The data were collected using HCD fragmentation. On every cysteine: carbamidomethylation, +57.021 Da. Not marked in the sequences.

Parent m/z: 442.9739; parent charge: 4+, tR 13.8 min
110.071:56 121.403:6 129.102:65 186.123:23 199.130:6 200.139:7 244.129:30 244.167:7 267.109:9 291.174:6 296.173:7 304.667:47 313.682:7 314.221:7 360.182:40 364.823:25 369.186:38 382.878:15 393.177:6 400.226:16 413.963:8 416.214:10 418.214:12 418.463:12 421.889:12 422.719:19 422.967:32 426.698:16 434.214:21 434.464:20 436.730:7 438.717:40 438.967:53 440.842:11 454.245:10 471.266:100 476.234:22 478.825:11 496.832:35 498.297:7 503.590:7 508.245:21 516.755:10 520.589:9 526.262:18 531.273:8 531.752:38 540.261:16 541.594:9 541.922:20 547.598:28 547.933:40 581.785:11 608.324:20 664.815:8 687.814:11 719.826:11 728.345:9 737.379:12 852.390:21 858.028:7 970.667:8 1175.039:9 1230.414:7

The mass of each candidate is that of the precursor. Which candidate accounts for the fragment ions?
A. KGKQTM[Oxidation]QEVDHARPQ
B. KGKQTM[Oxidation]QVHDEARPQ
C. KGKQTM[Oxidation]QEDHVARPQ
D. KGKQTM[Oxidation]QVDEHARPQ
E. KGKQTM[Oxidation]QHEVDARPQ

Option D, KGKQTM[Oxidation]QVDEHARPQ. Counting the matched b and y ions gives 11 for A, 11 for B, 10 for C, 16 for D and 9 for E.

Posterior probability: 0.99
Interpreted peaks: Imm-H (110.071) | b(2) (186.123) | y(2) (244.129) | EH internal (267.109) | y(5)++ (304.667) | b(3) (314.221) | y(6)-H2O++ (360.182) | y(6)++ (369.186) | y(3) (400.226) | y(7)++ (426.698) | precursor-NH3++++ (438.717) | precursor-NH3++++ iso1 (438.967) | y(4)-NH3 (454.245) | y(4) (471.266) | y(8)++ (476.234) | b(9)-NH3++ (508.245) | b(9)++ (516.755) | y(9)-NH3++ (531.752) | y(9)++ (540.261) | y(14)+++ (547.598) | y(14)+++ iso1 (547.933) | y(5) (608.324) | y(12)-NH3++ (719.826) | y(12)++ (728.345) | y(6) (737.379) | y(7) (852.390)